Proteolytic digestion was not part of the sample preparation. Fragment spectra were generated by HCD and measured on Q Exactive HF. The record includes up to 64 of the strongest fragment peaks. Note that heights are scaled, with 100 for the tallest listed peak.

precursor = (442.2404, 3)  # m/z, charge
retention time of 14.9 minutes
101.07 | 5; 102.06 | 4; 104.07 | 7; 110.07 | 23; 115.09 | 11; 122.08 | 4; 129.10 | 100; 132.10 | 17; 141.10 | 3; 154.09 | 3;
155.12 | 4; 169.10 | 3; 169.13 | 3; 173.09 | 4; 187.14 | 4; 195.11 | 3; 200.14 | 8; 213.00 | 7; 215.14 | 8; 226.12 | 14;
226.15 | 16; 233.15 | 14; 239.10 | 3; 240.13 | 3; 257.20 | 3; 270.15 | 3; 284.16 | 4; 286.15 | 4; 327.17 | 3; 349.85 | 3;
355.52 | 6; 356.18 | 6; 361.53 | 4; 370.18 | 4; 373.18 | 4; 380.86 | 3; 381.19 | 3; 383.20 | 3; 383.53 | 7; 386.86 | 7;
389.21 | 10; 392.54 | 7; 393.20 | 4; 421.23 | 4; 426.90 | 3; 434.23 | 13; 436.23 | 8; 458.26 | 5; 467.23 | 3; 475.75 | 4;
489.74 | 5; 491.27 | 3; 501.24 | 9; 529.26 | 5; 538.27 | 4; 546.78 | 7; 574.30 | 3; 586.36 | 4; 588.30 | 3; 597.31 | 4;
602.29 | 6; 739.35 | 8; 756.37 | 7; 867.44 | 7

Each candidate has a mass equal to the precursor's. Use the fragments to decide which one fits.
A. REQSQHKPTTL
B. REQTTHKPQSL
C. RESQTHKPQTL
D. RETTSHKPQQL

Candidate C, RESQTHKPQTL. In terms of matched b and y ions, the counts are 6 for A, 3 for B, 14 for C and 3 for D.

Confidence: 99%
Peaks accounted for: 132.10 y1 | 233.15 y2 | 458.26 y4 | 586.36 y5 | 286.15 b2 | 373.18 b3 | 501.24 b4 | 602.29 b5 | 739.35 b6 | 370.18 b6^2+ | 867.44 b7 | 434.23 b7^2+ | 546.78 b9^2+ | 597.31 b10^2+ | 215.14 y2-H2O | 538.27 b9-NH3^2+ | 588.30 b10-H2O^2+ | 574.30 a5 | 436.23 p-H2O^3+ | 327.17 int. PQT | 101.07 Imm-Q | 102.06 Imm-E | 110.07 Imm-H